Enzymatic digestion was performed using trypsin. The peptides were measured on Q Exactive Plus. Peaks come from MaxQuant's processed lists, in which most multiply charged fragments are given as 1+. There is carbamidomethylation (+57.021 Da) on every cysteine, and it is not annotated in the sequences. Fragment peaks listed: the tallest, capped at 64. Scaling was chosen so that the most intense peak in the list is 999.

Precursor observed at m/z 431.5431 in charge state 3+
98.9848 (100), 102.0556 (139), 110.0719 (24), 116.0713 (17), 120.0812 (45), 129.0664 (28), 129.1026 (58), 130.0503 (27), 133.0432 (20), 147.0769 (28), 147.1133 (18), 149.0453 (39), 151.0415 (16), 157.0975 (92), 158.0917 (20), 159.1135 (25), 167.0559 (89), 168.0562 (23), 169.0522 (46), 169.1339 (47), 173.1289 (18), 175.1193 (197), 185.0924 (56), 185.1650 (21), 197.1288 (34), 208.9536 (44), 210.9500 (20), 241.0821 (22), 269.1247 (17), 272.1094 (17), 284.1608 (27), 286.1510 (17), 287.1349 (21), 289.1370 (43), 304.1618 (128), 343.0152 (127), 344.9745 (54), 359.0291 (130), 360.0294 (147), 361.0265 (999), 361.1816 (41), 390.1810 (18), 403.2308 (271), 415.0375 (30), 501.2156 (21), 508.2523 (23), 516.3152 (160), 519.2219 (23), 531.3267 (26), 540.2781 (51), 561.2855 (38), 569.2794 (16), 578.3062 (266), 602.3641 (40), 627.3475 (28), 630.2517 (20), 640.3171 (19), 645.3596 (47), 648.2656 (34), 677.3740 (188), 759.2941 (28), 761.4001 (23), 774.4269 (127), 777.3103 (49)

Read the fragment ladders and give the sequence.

Neutral mass 1291.607 Da (precursor m/z 431.5431, 3+).

y series, read from the C-terminus, beginning at water plus a proton (19.018):
y1 175.1193: +156.1015 = R
y2 304.1618: +129.0425 = E
y3 403.2308: +99.0690 = V
y4 516.3152: +113.0844 = L/I
y5 645.3596: +129.0444 = E
Between the last y ion and the whole peptide (MH+): 647.26 = a stretch of undetermined residues

The b series is read from the N-terminus and starts from a proton (1.007):
b2 289.1370: +288.1297 = a gap, perhaps C(+57.02) + K
b3 390.1810: +101.0440 = T
b4 519.2219: +129.0409 = E
b5 648.2656: +129.0437 = E
b6 777.3103: +129.0447 = E

From these steps alone: [288.1297 Da]TEEELVER. Leu and Ile weigh the same, so both are written L.

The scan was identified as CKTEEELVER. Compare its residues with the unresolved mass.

- C[+57.0215]K: calculated 288.126, observed 288.1297
Its calculated mass is 1291.608 Da, and the precursor gives 1291.607.

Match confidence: 99%
Marked peaks: 102.0556 = imm(E), 133.0432 = a1, 158.0917 = y1-NH3, 175.1193 = y1, 272.1094 = b2-NH3, 286.1510 = y2-H2O, 287.1349 = y2-NH3, 289.1370 = b2, 304.1618 = y2, 390.1810 = b3, 403.2308 = y3, 501.2156 = b4-H2O, 516.3152 = y4, 519.2219 = b4, 627.3475 = y5-H2O, 630.2517 = b5-H2O, 645.3596 = y5, 648.2656 = b5, 759.2941 = b6-H2O, 777.3103 = b6